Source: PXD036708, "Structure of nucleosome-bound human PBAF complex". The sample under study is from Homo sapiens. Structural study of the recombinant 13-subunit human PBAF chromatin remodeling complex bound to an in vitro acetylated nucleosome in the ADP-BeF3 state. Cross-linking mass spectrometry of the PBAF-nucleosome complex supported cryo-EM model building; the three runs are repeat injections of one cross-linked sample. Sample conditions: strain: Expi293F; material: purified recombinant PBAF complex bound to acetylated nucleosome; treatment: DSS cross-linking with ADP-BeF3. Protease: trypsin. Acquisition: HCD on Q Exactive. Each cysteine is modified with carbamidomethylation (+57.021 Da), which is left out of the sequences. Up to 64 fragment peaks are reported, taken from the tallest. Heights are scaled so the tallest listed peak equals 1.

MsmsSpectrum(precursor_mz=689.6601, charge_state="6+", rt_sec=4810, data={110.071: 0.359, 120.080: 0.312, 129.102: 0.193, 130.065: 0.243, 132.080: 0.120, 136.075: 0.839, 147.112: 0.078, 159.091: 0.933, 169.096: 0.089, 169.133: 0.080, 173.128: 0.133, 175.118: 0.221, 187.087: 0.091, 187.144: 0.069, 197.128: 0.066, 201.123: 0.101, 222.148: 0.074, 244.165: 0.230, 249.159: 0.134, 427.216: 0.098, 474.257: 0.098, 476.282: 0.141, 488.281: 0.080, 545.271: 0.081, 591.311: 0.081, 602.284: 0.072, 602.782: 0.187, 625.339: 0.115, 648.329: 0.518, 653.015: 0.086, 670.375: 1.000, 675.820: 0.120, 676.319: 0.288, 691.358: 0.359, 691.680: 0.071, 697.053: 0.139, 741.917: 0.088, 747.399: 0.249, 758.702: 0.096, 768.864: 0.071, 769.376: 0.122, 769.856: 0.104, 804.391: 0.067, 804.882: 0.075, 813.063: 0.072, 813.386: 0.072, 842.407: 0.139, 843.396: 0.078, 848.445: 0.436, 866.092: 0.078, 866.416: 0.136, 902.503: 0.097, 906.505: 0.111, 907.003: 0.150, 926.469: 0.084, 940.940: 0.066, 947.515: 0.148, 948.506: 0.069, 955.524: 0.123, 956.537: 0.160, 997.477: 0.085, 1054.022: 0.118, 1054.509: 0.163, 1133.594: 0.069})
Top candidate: NPDLHEDNVTEQTHHIIIPSYAAWFDYN(+0.98)SVHAIER
Conf.: favoured
Lower-ranked matches: nothing close
Neutral mass: 4131.917 Da
Ion assignments:
immonium H 110.071
immonium F 120.080
immonium Y 136.075
immonium W 159.091
y1+ 175.118
y4+ 488.281
y9++ 545.271
y10++ 602.782
y5+ 625.339
y11++ 676.319
y13++ 804.882
b22+++ 842.407
b23+++ 866.092
y8+ 926.469
b16++ 940.940
b17++ 997.477
b18++ 1054.022